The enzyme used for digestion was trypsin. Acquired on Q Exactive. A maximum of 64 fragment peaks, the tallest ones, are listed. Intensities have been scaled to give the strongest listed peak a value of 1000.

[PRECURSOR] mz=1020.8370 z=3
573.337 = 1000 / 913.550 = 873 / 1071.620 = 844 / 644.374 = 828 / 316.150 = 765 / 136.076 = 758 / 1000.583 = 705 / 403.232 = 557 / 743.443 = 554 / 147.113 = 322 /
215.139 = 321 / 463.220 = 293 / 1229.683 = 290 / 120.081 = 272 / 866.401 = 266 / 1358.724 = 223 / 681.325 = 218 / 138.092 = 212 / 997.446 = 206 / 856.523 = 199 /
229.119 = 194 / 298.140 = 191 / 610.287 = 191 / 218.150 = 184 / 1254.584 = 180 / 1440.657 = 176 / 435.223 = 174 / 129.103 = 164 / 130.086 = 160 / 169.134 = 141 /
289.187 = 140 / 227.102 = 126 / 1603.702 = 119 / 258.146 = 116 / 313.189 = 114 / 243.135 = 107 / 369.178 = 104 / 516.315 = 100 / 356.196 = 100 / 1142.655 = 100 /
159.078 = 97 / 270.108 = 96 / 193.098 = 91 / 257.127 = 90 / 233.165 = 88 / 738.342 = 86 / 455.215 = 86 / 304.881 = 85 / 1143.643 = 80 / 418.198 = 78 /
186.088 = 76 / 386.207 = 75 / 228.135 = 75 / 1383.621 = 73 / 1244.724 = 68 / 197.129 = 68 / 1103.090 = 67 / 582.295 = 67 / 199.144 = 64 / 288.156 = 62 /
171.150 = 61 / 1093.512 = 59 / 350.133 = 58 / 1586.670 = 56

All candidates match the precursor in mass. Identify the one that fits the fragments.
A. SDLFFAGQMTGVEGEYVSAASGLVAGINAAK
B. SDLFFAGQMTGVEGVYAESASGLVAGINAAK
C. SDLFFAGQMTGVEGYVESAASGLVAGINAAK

The answer is SDLFFAGQMTGVEGYVESAASGLVAGINAAK, option C. Matches among the b and y ions: 24 for A, 23 for B and 26 for C.

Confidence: 99%
Assigned peaks: 120.081 is F immonium; 129.103 is y1-H2O; 130.086 is y1-NH3; 136.076 is Y immonium; 147.113 is y1; 159.078 is internal-TG; 186.088 is internal-GQ; 218.150 is y2; 228.135 is internal-IN; 229.119 is internal-DL; 257.127 is internal-AGQ; 258.146 is internal-TGV; 288.156 is a3; 289.187 is y3; 298.140 is b3-H2O; 316.150 is b3; 350.133 is internal-EGY; 356.196 is internal-AGIN; 386.207 is y4-NH3; 403.232 is y4; 435.223 is a4; 463.220 is b4; 516.315 is y5; 573.337 is y6; 582.295 is a5; 610.287 is b5; 644.374 is y7; 681.325 is b6; 738.342 is b7; 743.443 is y8; 856.523 is y9; 866.401 is b8; 913.550 is y10; 997.446 is b9; 1000.583 is y11; 1071.620 is y12; 1142.655 is y13; 1229.683 is y14; 1254.584 is b12; 1358.724 is y15; 1383.621 is b13; 1440.657 is b14; 1586.670 is b15-NH3; 1603.702 is b15